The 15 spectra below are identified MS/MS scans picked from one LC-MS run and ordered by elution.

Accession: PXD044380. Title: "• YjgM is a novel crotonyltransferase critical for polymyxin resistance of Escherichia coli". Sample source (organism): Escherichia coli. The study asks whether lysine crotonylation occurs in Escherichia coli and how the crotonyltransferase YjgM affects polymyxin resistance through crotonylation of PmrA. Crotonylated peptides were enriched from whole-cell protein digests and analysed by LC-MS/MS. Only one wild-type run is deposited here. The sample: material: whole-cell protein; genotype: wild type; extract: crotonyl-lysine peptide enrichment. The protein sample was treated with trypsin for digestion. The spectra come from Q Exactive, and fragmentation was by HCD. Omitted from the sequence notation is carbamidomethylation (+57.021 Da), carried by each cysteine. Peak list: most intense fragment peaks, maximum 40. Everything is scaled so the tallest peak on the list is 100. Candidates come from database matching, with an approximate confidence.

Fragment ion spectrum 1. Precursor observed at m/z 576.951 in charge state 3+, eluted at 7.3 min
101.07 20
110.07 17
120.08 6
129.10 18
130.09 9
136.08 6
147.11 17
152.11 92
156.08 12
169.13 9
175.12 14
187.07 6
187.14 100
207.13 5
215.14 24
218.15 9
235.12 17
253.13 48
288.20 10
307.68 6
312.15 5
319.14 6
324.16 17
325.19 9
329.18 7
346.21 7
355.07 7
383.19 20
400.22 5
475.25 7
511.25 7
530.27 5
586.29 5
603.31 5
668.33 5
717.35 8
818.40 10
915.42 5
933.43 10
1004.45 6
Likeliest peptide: TIADK(cr)QADTNQEQAK - 99%
Bond coverage: 10 of 14
Annotation:
101.07 20 Imm-Q
110.07 17 ?
120.08 6 ?
129.10 18 y1-18
130.09 9 y1-17
136.08 6 ?
147.11 17 y1
152.11 92 ?
156.08 12 ?
169.13 9 ?
175.12 14 ?
187.07 6 internal AD
187.14 100 a2
207.13 5 ?
215.14 24 b2
218.15 9 y2
235.12 17 ?
253.13 48 ?
288.20 10 ?
307.68 6 ?
312.15 5 internal DK(cr)
319.14 6 ?
324.16 17 ?
325.19 9 internal K(cr)Q
329.18 7 y3-17
346.21 7 y3
355.07 7 ?
383.19 20 b4-18
400.22 5 ?
475.25 7 y4
511.25 7 internal ADK(cr)Q
530.27 5 ?
586.29 5 y5-17
603.31 5 y5
668.33 5 ?
717.35 8 y6
818.40 10 y7
915.42 5 y8-18
933.43 10 y8
1004.45 6 y9

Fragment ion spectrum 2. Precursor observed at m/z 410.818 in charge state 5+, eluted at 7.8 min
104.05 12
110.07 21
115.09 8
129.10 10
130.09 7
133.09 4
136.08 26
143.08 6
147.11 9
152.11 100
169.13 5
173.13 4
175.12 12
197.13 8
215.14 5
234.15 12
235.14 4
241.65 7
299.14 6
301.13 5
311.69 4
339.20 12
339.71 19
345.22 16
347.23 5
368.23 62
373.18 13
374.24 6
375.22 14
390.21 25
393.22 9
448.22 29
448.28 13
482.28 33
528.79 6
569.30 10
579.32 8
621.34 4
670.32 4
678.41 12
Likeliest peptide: RTDK(cr)VYYHHTGHIGGIK - 90%
Bond coverage: 5 of 16
Annotation:
104.05 12 ?
110.07 21 Imm-H
115.09 8 ?
129.10 10 y1-18
130.09 7 y1-17
133.09 4 ?
136.08 26 Imm-Y
143.08 6 ?
147.11 9 y1
152.11 100 ?
169.13 5 ?
173.13 4 ?
175.12 12 ?
197.13 8 ?
215.14 5 ?
234.15 12 ?
235.14 4 ?
241.65 7 ?
299.14 6 ?
301.13 5 ?
311.69 4 ?
339.20 12 ?
339.71 19 ?
345.22 16 ?
347.23 5 ?
368.23 62 ?
373.18 13 b3
374.24 6 y4
375.22 14 ?
390.21 25 ?
393.22 9 ?
448.22 29 ?
448.28 13 ?
482.28 33 ?
528.79 6 y10(2+)
569.30 10 b4
579.32 8 ?
621.34 4 ?
670.32 4 ?
678.41 12 ?

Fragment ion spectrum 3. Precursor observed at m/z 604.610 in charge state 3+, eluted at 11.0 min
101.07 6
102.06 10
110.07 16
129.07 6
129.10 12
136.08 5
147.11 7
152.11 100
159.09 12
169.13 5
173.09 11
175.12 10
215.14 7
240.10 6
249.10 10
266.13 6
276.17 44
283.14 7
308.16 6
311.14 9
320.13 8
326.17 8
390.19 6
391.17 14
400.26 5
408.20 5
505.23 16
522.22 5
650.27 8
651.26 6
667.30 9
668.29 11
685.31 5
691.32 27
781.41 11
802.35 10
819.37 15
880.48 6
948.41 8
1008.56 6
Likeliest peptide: QHAAMEK(cr)EQWNDTR - 99%
Bond coverage: 9 of 13
Annotation:
101.07 6 a1
102.06 10 Imm-E
110.07 16 Imm-H
129.07 6 ?
129.10 12 ?
136.08 5 ?
147.11 7 ?
152.11 100 ?
159.09 12 Imm-W
169.13 5 ?
173.09 11 ?
175.12 10 y1
215.14 7 ?
240.10 6 ?
249.10 10 b2-17
266.13 6 b2
276.17 44 y2
283.14 7 ?
308.16 6 internal EK(cr)-18
311.14 9 ?
320.13 8 b3-17
326.17 8 internal EK(cr)
390.19 6 b4-18
391.17 14 b4-17
400.26 5 ?
408.20 5 b4
505.23 16 y4
522.22 5 b5-17
650.27 8 b6-18
651.26 6 b6-17
667.30 9 ?
668.29 11 b6
685.31 5 ?
691.32 27 y5
781.41 11 ?
802.35 10 y6-17
819.37 15 y6
880.48 6 ?
948.41 8 y7
1008.56 6 ?

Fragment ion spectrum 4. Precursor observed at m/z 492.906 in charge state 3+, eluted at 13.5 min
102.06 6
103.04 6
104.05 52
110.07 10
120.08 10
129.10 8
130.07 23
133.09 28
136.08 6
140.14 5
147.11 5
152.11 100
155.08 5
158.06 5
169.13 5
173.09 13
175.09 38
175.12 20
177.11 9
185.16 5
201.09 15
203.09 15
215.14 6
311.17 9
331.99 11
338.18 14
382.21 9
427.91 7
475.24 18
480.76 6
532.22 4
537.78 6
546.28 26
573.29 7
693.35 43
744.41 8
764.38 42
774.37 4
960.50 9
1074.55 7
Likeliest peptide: MAEANK(cr)AFAHYR - 99%
Bond coverage: 10 of 11
Annotation:
102.06 6 Imm-E
103.04 6 ?
104.05 52 Imm-M
110.07 10 Imm-H
120.08 10 Imm-F
129.10 8 ?
130.07 23 ?
133.09 28 ?
136.08 6 Imm-Y
140.14 5 ?
147.11 5 ?
152.11 100 ?
155.08 5 ?
158.06 5 ?
169.13 5 ?
173.09 13 internal AE-28
175.09 38 a2
175.12 20 y1
177.11 9 ?
185.16 5 ?
201.09 15 internal AE
203.09 15 b2
215.14 6 ?
311.17 9 internal NK(cr)
331.99 11 ?
338.18 14 y2
382.21 9 internal ANK(cr)
427.91 7 ?
475.24 18 y3
480.76 6 y7(2+)
532.22 4 ?
537.78 6 y8(2+)
546.28 26 y4
573.29 7 y9(2+)
693.35 43 y5
744.41 8 ?
764.38 42 y6
774.37 4 ?
960.50 9 y7
1074.55 7 y8

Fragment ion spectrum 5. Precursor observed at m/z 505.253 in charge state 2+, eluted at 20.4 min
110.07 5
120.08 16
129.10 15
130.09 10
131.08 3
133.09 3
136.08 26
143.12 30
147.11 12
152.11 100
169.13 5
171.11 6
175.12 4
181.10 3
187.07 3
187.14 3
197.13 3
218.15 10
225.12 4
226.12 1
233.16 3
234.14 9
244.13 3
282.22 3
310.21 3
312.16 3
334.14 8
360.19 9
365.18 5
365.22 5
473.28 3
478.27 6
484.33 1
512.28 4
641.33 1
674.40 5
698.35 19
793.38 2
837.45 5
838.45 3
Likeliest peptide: DK(cr)GEFFAK - 99%
Bond coverage: 5 of 7
Annotation:
110.07 5 ?
120.08 16 Imm-F
129.10 15 y1-18
130.09 10 y1-17
131.08 3 ?
133.09 3 ?
136.08 26 ?
143.12 30 ?
147.11 12 y1
152.11 100 ?
169.13 5 ?
171.11 6 ?
175.12 4 ?
181.10 3 ?
187.07 3 ?
187.14 3 ?
197.13 3 ?
218.15 10 y2
225.12 4 ?
226.12 1 ?
233.16 3 ?
234.14 9 ?
244.13 3 ?
282.22 3 ?
310.21 3 ?
312.16 3 b2
334.14 8 internal GEF
360.19 9 ?
365.18 5 ?
365.22 5 ?
473.28 3 ?
478.27 6 ?
484.33 1 ?
512.28 4 y4
641.33 1 y5
674.40 5 ?
698.35 19 y6
793.38 2 ?
837.45 5 ?
838.45 3 ?

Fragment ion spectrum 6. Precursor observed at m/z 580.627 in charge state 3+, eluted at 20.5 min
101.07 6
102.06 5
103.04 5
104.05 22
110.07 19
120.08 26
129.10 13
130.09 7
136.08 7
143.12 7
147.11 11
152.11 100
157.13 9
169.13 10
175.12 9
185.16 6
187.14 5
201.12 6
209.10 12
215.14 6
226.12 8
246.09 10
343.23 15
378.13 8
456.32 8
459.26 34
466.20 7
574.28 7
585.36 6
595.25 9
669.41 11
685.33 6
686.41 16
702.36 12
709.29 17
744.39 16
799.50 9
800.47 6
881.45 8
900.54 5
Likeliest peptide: HAEQENMTLTELK(cr)K - 99%
Bond coverage: 10 of 13
Annotation:
101.07 6 Imm-Q
102.06 5 Imm-E
103.04 5 ?
104.05 22 Imm-M
110.07 19 Imm-H
120.08 26 ?
129.10 13 y1-18
130.09 7 y1-17
136.08 7 ?
143.12 7 ?
147.11 11 y1
152.11 100 ?
157.13 9 ?
169.13 10 ?
175.12 9 ?
185.16 6 ?
187.14 5 ?
201.12 6 ?
209.10 12 b2
215.14 6 ?
226.12 8 ?
246.09 10 ?
343.23 15 y2
378.13 8 ?
456.32 8 y3
459.26 34 ?
466.20 7 b4
574.28 7 ?
585.36 6 y4
595.25 9 b5
669.41 11 ?
685.33 6 ?
686.41 16 y5
702.36 12 ?
709.29 17 b6
744.39 16 ?
799.50 9 ?
800.47 6 ?
881.45 8 ?
900.54 5 y7

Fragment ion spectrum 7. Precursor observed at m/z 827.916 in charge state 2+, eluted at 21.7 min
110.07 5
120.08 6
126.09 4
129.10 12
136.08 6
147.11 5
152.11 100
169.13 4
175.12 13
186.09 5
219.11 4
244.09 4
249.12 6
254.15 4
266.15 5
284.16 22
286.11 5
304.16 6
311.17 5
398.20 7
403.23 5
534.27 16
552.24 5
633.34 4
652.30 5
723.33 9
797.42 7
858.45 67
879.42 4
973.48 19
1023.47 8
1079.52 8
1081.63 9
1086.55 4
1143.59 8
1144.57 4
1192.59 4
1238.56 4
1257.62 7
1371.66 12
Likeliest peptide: SK(cr)NNGIDPQVMVER - 99%
Bond coverage: 11 of 13
Annotation:
110.07 5 ?
120.08 6 ?
126.09 4 ?
129.10 12 ?
136.08 6 ?
147.11 5 ?
152.11 100 ?
169.13 4 ?
175.12 13 y1
186.09 5 ?
219.11 4 ?
244.09 4 ?
249.12 6 ?
254.15 4 ?
266.15 5 b2-18
284.16 22 b2
286.11 5 internal NNG
304.16 6 y2
311.17 5 internal K(cr)N
398.20 7 b3
403.23 5 y3
534.27 16 y4
552.24 5 b5-17
633.34 4 y5
652.30 5 ?
723.33 9 ?
797.42 7 ?
858.45 67 y7
879.42 4 ?
973.48 19 y8
1023.47 8 ?
1079.52 8 ?
1081.63 9 ?
1086.55 4 y9
1143.59 8 y10
1144.57 4 ?
1192.59 4 ?
1238.56 4 ?
1257.62 7 y11
1371.66 12 y12

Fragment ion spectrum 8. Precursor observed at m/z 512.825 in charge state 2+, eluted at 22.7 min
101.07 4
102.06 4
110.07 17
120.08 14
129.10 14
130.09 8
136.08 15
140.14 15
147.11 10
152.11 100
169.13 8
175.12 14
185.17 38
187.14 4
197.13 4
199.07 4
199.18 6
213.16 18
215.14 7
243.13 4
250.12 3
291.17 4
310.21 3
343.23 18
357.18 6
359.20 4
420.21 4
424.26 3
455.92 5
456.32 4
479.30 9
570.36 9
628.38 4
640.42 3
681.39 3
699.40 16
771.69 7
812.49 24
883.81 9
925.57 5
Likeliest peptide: VLIENLK(cr)K - 99%
Bond coverage: 7 of 7
Annotation:
101.07 4 ?
102.06 4 Imm-E
110.07 17 ?
120.08 14 ?
129.10 14 y1-18
130.09 8 y1-17
136.08 15 ?
140.14 15 ?
147.11 10 y1
152.11 100 ?
169.13 8 ?
175.12 14 ?
185.17 38 a2
187.14 4 ?
197.13 4 ?
199.07 4 ?
199.18 6 ?
213.16 18 b2
215.14 7 ?
243.13 4 ?
250.12 3 ?
291.17 4 ?
310.21 3 ?
343.23 18 y2
357.18 6 internal IEN
359.20 4 ?
420.21 4 ?
424.26 3 internal NLK(cr)
455.92 5 ?
456.32 4 y3
479.30 9 ?
570.36 9 y4
628.38 4 ?
640.42 3 ?
681.39 3 y5-18
699.40 16 y5
771.69 7 ?
812.49 24 y6
883.81 9 ?
925.57 5 y7

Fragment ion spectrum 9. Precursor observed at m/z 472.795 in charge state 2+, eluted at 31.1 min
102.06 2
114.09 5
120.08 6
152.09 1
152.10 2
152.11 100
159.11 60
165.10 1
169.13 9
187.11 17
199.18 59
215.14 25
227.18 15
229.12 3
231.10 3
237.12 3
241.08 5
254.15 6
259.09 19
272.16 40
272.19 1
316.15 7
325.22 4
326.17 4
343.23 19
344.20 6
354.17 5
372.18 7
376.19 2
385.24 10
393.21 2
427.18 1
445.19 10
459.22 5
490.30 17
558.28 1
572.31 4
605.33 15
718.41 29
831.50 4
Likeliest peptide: LIIDFKK(cr) - 90% or LIIDFK(cr)K - 10%
Same sequence; the site is what is uncertain.
Bond coverage: 6 of 6
Annotation, taking the likeliest candidate:
102.06 2 ?
114.09 5 ?
120.08 6 Imm-F
152.09 1 ?
152.10 2 ?
152.11 100 ?
159.11 60 ?
165.10 1 ?
169.13 9 ?
187.11 17 ?
199.18 59 a2
215.14 25 y1
227.18 15 b2
229.12 3 ?
231.10 3 ?
237.12 3 ?
241.08 5 ?
254.15 6 ?
259.09 19 ?
272.16 40 ?
272.19 1 ?
316.15 7 ?
325.22 4 y2-18
326.17 4 ?
343.23 19 y2
344.20 6 ?
354.17 5 ?
372.18 7 ?
376.19 2 internal IDF
385.24 10 ?
393.21 2 ?
427.18 1 ?
445.19 10 ?
459.22 5 ?
490.30 17 y3
558.28 1 ?
572.31 4 ?
605.33 15 y4
718.41 29 y5
831.50 4 y6

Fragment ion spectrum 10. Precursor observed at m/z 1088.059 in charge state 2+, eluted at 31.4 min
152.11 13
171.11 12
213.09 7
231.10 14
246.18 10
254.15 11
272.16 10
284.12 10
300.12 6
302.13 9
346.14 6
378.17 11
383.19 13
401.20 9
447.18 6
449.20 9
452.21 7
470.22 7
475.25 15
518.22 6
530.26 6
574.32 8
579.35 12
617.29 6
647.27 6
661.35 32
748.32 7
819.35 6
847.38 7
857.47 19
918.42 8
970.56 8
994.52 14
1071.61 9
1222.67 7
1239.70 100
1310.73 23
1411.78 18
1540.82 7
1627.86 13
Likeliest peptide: VATEFSETAPATLK(cr)SVNDVK - 99%
Bond coverage: 15 of 19
Annotation:
152.11 13 ?
171.11 12 b2
213.09 7 internal TE-18
231.10 14 internal TE
246.18 10 y2
254.15 11 b3-18
272.16 10 b3
284.12 10 internal ATE-18
300.12 6 ?
302.13 9 internal ATE
346.14 6 ?
378.17 11 internal TEF
383.19 13 b4-18
401.20 9 b4
447.18 6 ?
449.20 9 internal ATEF
452.21 7 ?
470.22 7 ?
475.25 15 y4
518.22 6 ?
530.26 6 b5-18
574.32 8 y5
579.35 12 internal PATLK(cr)
617.29 6 b6-18
647.27 6 ?
661.35 32 y6
748.32 7 ?
819.35 6 ?
847.38 7 b8-18
857.47 19 y7
918.42 8 b9-18
970.56 8 y8
994.52 14 ?
1071.61 9 y9
1222.67 7 y11-17
1239.70 100 y11
1310.73 23 y12
1411.78 18 y13
1540.82 7 y14
1627.86 13 y15

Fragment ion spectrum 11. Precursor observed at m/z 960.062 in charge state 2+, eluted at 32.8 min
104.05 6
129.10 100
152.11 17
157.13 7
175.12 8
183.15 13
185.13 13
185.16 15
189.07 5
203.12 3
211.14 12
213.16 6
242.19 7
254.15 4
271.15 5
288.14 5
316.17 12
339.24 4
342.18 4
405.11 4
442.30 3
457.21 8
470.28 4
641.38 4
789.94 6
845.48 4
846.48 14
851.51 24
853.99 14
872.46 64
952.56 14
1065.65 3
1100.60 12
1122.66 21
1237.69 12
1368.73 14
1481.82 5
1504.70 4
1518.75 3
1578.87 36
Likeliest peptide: VIKPIMDGLTPIAK(cr)QAR - 99%
Bond coverage: 11 of 16
Annotation:
104.05 6 Imm-M
129.10 100 ?
152.11 17 ?
157.13 7 ?
175.12 8 y1
183.15 13 ?
185.13 13 ?
185.16 15 a2
189.07 5 ?
203.12 3 ?
211.14 12 ?
213.16 6 b2
242.19 7 ?
254.15 4 ?
271.15 5 ?
288.14 5 ?
316.17 12 ?
339.24 4 internal IKP
342.18 4 internal PIM
405.11 4 ?
442.30 3 ?
457.21 8 internal PIMD
470.28 4 internal KPIM
641.38 4 y5
789.94 6 y14(2+)
845.48 4 ?
846.48 14 ?
851.51 24 y7
853.99 14 y15(2+)
872.46 64 ?
952.56 14 y8
1065.65 3 y9
1100.60 12 ?
1122.66 21 y10
1237.69 12 y11
1368.73 14 y12
1481.82 5 y13
1504.70 4 ?
1518.75 3 ?
1578.87 36 y14

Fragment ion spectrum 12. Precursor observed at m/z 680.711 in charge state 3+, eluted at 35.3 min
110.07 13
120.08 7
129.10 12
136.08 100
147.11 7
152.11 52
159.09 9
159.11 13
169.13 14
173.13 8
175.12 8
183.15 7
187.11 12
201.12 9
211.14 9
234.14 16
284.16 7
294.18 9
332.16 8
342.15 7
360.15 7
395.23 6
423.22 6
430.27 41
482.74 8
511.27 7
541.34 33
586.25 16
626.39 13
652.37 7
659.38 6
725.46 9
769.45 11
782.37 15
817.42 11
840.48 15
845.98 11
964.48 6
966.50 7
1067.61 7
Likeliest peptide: VSYPIYHIDNIVK(cr)PVSK - 99%
Bond coverage: 9 of 16
Annotation:
110.07 13 Imm-H
120.08 7 ?
129.10 12 y1-18
136.08 100 Imm-Y
147.11 7 y1
152.11 52 ?
159.09 9 ?
159.11 13 a2
169.13 14 ?
173.13 8 ?
175.12 8 ?
183.15 7 internal PI-28
187.11 12 b2
201.12 9 ?
211.14 9 internal PI
234.14 16 y2
284.16 7 internal PVS
294.18 9 internal K(cr)P
332.16 8 b3-18
342.15 7 ?
360.15 7 ?
395.23 6 ?
423.22 6 ?
430.27 41 y4
482.74 8 ?
511.27 7 internal PIYH
541.34 33 ?
586.25 16 ?
626.39 13 y5
652.37 7 ?
659.38 6 y11(2+)
725.46 9 y6
769.45 11 ?
782.37 15 ?
817.42 11 ?
840.48 15 ?
845.98 11 y14(2+)
964.48 6 ?
966.50 7 ?
1067.61 7 y9

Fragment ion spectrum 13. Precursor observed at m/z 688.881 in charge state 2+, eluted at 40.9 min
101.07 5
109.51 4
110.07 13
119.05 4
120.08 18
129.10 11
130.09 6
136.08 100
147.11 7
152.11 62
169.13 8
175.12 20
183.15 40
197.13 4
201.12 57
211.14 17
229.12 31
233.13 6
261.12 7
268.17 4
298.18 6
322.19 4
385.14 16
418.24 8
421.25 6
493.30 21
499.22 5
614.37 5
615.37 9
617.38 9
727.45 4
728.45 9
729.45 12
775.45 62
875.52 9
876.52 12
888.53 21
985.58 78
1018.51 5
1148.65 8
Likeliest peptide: DIYPISAK(cr)VFR - 99%
Bond coverage: 7 of 10
Annotation:
101.07 5 ?
109.51 4 ?
110.07 13 ?
119.05 4 ?
120.08 18 Imm-F
129.10 11 ?
130.09 6 ?
136.08 100 Imm-Y
147.11 7 ?
152.11 62 ?
169.13 8 ?
175.12 20 y1
183.15 40 internal PI-28
197.13 4 ?
201.12 57 a2
211.14 17 internal PI
229.12 31 b2
233.13 6 internal YP-28
261.12 7 internal YP
268.17 4 internal AK(cr)
298.18 6 internal PIS
322.19 4 y2
385.14 16 ?
418.24 8 ?
421.25 6 ?
493.30 21 y8(2+)
499.22 5 ?
614.37 5 ?
615.37 9 ?
617.38 9 y4
727.45 4 ?
728.45 9 ?
729.45 12 ?
775.45 62 y6
875.52 9 ?
876.52 12 ?
888.53 21 y7
985.58 78 y8
1018.51 5 ?
1148.65 8 y9

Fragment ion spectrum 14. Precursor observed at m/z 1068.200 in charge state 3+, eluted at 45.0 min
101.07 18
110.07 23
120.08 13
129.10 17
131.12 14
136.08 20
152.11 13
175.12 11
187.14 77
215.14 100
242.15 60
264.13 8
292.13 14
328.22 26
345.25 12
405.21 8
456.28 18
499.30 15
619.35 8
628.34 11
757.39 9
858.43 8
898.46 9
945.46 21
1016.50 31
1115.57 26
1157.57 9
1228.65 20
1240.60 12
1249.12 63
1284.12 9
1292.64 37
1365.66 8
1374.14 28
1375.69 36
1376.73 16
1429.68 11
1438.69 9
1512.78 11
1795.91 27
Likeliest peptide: TLLQYSPSSTNSQPWHFIVASTEEGK(cr)AR - 99%
Bond coverage: 16 of 27
Annotation:
101.07 18 Imm-Q
110.07 23 Imm-H
120.08 13 Imm-F
129.10 17 ?
131.12 14 ?
136.08 20 Imm-Y
152.11 13 ?
175.12 11 y1
187.14 77 a2
215.14 100 b2
242.15 60 internal LQ
264.13 8 internal QY-28
292.13 14 internal QY
328.22 26 b3
345.25 12 ?
405.21 8 internal LQY
456.28 18 b4
499.30 15 y4
619.35 8 b5
628.34 11 y5
757.39 9 y6
858.43 8 y7
898.46 9 y15(2+)
945.46 21 y8
1016.50 31 y9
1115.57 26 y10
1157.57 9 ?
1228.65 20 y11
1240.60 12 y22-17(2+)
1249.12 63 y22(2+)
1284.12 9 y23-17(2+)
1292.64 37 ?
1365.66 8 ?
1374.14 28 ?
1375.69 36 ?
1376.73 16 ?
1429.68 11 y25-17(2+)
1438.69 9 ?
1512.78 11 y13
1795.91 27 y15

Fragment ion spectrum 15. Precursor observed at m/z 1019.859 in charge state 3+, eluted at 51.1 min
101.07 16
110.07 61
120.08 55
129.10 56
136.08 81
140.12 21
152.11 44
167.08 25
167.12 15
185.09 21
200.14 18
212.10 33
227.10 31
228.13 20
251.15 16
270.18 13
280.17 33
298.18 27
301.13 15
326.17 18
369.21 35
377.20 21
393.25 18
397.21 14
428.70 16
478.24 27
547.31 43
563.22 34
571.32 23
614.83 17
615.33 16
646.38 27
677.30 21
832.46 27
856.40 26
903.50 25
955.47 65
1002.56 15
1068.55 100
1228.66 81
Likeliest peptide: HYFDPK(cr)VIPSIAYTEPEVAWVGLTEK - 90%
Bond coverage: 12 of 25
Annotation:
101.07 16 ?
110.07 61 Imm-H
120.08 55 Imm-F
129.10 56 y1-18
136.08 81 Imm-Y
140.12 21 ?
152.11 44 ?
167.08 25 internal PS-18
167.12 15 ?
185.09 21 internal PS
200.14 18 ?
212.10 33 ?
227.10 31 internal EP
228.13 20 ?
251.15 16 ?
270.18 13 internal VGL
280.17 33 internal IPS-18
298.18 27 internal IPS
301.13 15 b2
326.17 18 internal PEV
369.21 35 internal PSIA
377.20 21 y3
393.25 18 internal PK(cr)V
397.21 14 internal PEVA
428.70 16 b6(2+)
478.24 27 b7(2+)
547.31 43 y5
563.22 34 b4
571.32 23 ?
614.83 17 y11(2+)
615.33 16 ?
646.38 27 y6
677.30 21 ?
832.46 27 y7
856.40 26 b6
903.50 25 y8
955.47 65 b7
1002.56 15 y9
1068.55 100 b8
1228.66 81 y11